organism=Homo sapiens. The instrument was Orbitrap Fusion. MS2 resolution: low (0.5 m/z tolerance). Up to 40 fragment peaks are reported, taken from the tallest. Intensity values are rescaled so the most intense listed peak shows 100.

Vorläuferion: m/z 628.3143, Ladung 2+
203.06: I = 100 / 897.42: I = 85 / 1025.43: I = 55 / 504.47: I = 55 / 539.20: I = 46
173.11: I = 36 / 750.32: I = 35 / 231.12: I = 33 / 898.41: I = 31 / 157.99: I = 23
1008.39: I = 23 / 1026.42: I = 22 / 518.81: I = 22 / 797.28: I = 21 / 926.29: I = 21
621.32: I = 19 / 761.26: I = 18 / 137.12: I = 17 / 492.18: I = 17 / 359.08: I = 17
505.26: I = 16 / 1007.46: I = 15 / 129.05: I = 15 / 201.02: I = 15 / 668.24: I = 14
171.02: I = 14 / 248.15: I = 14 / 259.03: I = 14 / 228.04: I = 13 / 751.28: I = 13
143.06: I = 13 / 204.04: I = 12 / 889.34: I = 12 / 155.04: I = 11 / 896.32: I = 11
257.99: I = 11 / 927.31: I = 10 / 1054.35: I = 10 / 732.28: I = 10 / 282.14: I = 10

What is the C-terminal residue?
Lysine (K)

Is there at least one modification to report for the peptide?
Yes, a heavy SILAC label on R9 and a heavy SILAC label on K10.

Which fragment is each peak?
y1 +K[+8.0142] (155.04), y4 +NGR[+10.0083] (492.18), y5 +E (621.32), y6 +E (750.32), y7 +F (897.42), y8 +Q (1025.43), b2 +MV (231.12), b3 +Q (359.08), y1-H2O (137.12), y6-H2O (732.28), y8-H2O (1007.46), y8-NH3 (1008.39), a2 (203.06), y6 isotope (751.28), y7 isotope (898.41), y8 isotope (1026.42)

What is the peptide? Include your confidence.
MVQFEENGR[+10.0083]K[+8.0142] 99%

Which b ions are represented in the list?
b2 and b3.

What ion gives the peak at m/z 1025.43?
m/z 1025.43 is labelled y8, which refers to the last 8 residues (QFEENGRK), charge 1+.